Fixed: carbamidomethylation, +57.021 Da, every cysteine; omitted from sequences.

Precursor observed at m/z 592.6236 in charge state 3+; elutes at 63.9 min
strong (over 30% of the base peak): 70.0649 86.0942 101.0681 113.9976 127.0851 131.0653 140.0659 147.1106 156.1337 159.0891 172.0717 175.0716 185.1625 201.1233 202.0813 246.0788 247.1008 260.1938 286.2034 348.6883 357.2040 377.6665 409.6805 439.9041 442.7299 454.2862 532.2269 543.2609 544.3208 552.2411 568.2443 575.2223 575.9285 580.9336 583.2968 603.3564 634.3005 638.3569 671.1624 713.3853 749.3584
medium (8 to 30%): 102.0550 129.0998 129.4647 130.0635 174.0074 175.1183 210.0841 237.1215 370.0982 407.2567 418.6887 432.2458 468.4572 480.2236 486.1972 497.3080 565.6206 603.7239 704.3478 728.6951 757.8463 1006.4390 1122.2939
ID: WAALTLGGGGGSNSDGDIK
Confidence: good, 90%
Close rivals: n/a
PTMs: none | Molecular formula: C75H118N22O28 | Monoisotopic mass: 1774.8486 Da | Precursor error: +0.2 ppm | Matched intensity: 30% | Order not shown by the fragments: W1-G7, G9-N13, S14-D15, G16-D17
Annotation: [(86.0942, "imm L/I"), (129.0998, "y1-H2O"), (147.1106, "y1"), (159.0891, "imm W"), (202.0813, "int(GGS)"), (260.1938, "y2"), (357.2040, "y3-H2O"), (409.6805, "y8-NH3^2+"), (432.2458, "y4"), (532.2269, "y12^2+"), (552.2411, "y13-NH3^2+"), (634.3005, "y6"), (638.3569, "b6-H2O"), (713.3853, "b7"), (1006.4390, "y11")]

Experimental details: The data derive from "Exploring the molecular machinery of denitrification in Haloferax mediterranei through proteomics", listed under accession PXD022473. Sample from Haloferax mediterranei ATCC 33500. Protein digestion was performed with trypsin. Fragmented by CID.